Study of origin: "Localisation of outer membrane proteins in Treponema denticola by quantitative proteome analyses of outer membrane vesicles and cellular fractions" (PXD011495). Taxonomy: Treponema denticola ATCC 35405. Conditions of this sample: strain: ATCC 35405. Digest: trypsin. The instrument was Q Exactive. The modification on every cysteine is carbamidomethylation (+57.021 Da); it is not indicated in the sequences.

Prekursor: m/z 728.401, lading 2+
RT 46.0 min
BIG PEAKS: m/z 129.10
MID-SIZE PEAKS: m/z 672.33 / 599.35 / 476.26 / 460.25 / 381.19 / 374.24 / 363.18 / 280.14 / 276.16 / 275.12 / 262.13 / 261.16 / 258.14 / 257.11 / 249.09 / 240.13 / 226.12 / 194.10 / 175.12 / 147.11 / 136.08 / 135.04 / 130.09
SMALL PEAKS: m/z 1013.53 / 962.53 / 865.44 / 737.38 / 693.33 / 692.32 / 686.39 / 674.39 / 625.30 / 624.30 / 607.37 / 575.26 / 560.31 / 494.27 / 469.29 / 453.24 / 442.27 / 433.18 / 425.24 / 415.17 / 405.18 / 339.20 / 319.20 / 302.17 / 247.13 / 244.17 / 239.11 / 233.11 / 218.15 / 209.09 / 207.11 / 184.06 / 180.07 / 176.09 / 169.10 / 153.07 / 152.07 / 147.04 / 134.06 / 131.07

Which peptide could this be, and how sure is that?
AAHTILYSPQLNK, probability 99%

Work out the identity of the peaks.
- y1-H2O, 129.10
- y1-NH3, 130.09
- immonium Y, 136.08
- y1, 147.11
- y2, 261.16
- b3-H2O, 262.13
- b3, 280.14
- int PQL, 339.20
- b4-H2O, 363.18
- y3, 374.24
- b4, 381.19
- int PQLN, 453.24
- b5-H2O, 476.26
- b5, 494.27
- y5, 599.35
- b6, 607.37
- y6, 686.39
- y8, 962.53

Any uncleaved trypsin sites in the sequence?
None present.